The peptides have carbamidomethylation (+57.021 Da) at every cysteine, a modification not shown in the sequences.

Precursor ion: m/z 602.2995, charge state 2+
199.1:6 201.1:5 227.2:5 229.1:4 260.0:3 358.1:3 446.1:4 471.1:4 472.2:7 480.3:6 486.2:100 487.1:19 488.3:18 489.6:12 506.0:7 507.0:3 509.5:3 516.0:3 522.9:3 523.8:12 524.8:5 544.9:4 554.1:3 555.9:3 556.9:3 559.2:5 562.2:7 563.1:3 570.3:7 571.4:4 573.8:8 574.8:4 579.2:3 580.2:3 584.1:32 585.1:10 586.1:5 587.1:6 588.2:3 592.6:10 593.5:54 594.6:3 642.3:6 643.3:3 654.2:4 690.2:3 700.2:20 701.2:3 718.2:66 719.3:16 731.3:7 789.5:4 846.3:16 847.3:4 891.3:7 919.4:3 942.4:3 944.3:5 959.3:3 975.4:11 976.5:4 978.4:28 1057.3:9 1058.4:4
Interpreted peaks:
260.0 y(2)
486.2 y(4)
642.3 y(6)
789.5 y(7)
846.3 y(8)
975.4 y(9)
229.1 b(2)
358.1 b(3)
562.2 b(5)
718.2 b(7)
944.3 b(9)
1057.3 b(10)
700.2 b(7)-18
201.1 a(2)
690.2 a(7)
593.5 parent-18^2+
487.1 y(4) M+1
563.1 b(5) M+1
643.3 y(6) M+1
701.2 b(7)-18 M+1
719.3 b(7) M+1
847.3 y(8) M+1
976.5 y(9) M+1
1058.4 b(10) M+1
Sequence: DIEGM(+15.99)GVPEIK 99%
Mods: oxidation on M5; Molecular formula: C51H86N12O19S; Calculated mass: 1202.5853 Da; Precursor error: -0.7 ppm

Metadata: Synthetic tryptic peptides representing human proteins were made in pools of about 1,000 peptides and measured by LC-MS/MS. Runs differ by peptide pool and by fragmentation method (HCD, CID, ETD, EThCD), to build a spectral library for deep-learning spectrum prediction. Recorded for this sample: run type: standard; material: synthetic tryptic peptide pool. These are CID spectra acquired on Orbitrap Fusion ETD. Fragments were measured at unit resolution, so match them within 0.5 m/z. No biological sample was used; the peptides were synthesised.